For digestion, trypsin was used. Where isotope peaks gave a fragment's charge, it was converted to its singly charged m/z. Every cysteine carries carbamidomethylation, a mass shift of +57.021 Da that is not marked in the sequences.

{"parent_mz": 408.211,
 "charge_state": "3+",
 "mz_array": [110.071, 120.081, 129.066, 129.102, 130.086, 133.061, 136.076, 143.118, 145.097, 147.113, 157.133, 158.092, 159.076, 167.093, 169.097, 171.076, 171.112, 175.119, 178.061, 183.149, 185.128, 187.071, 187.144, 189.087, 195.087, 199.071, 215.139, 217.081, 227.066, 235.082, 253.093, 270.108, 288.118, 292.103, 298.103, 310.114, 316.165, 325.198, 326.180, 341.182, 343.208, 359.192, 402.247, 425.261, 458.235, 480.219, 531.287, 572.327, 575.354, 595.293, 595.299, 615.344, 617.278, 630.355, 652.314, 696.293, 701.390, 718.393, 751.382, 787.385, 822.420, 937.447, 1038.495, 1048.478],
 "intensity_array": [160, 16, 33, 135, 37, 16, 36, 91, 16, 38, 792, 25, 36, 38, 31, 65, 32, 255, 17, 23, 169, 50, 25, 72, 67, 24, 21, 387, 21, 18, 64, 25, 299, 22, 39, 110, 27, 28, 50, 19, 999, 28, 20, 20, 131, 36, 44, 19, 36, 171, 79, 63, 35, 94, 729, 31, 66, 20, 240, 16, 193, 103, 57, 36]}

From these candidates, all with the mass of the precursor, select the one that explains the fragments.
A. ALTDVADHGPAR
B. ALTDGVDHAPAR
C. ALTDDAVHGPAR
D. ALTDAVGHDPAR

D
b and y ions matched: 7 for A, 6 for B, 6 for C and 10 for D.

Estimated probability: 0.99
Annotated peaks:
110.071 → immonium H
143.118 → internal AV-CO
157.133 → a2
158.092 → y1-NH3
159.076 → internal DA-CO
167.093 → internal GH-CO
169.097 → internal PA
171.112 → internal AV
175.119 → y1
185.128 → b2
187.071 → internal DA
187.144 → internal LT-CO
189.087 → internal TD-CO
195.087 → internal GH
199.071 → internal TD-H2O
215.139 → internal LT
217.081 → internal TD
253.093 → internal HD
270.108 → internal TDA-H2O
288.118 → internal TDA
310.114 → internal GHD
325.198 → y3-H2O
326.180 → y3-NH3
343.208 → y3
458.235 → y4
595.293 → y5
652.314 → y6
751.382 → y7
822.420 → y8
937.447 → y9
1038.495 → y10